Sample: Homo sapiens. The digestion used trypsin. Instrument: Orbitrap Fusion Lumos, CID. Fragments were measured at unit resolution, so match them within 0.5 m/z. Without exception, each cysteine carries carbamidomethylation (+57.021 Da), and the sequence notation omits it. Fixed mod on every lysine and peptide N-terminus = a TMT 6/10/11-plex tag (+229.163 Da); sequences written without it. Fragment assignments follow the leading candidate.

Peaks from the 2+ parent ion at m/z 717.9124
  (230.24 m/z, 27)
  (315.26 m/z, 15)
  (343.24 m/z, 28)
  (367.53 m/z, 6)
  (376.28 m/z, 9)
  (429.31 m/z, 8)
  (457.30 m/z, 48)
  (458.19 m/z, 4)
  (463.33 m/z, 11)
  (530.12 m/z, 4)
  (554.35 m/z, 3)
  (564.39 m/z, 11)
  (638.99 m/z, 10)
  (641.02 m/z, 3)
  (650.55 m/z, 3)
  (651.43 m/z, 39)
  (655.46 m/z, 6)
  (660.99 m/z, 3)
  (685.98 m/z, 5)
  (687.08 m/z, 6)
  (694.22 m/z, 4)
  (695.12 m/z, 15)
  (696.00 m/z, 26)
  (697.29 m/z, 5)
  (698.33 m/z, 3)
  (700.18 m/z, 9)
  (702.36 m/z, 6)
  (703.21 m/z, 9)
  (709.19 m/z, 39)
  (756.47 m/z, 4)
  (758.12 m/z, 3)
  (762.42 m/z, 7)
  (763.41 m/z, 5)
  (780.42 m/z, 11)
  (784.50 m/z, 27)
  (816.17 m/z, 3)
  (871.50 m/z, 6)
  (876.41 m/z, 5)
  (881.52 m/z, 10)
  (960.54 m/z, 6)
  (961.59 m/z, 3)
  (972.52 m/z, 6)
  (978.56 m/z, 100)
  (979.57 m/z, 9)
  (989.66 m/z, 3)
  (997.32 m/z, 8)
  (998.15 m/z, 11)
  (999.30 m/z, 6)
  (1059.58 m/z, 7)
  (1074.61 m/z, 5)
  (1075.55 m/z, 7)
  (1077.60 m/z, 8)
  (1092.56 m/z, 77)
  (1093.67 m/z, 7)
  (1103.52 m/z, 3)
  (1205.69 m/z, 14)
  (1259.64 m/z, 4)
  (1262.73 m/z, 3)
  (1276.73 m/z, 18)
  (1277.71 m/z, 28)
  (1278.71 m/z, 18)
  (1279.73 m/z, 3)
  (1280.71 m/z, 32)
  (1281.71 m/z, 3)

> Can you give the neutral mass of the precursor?
The calculation (m/z − 1.00728) × 2 returns 1433.810 Da.

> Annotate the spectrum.
a1 315.26
b1 343.24
y1 376.28
a2 429.31
b2 457.30
b2 M+1 458.19
y2 463.33
b3 554.35
y3 564.39
y4 651.43
b4 655.46
precursor-18^2 709.19
a5 756.47
y5-18 762.42
y5 780.42
b5 784.50
b6 871.50
y6 881.52
y7-18 960.54
b7 972.52
y7 978.56
y7 M+1 979.57
b8 1059.58
y8-18 1074.61
y8-17 1075.55
y8 1092.56
y8 M+1 1093.67

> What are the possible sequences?
INPTESTSK
Confidence in the match: almost certain, 99%

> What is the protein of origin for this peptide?
Motile sperm domain-containing protein 2 (MOSPD2, Q8NHP6), residues 294 to 302.

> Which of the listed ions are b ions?
b1, b2, b3, b4, b5, b6, b7 and b8.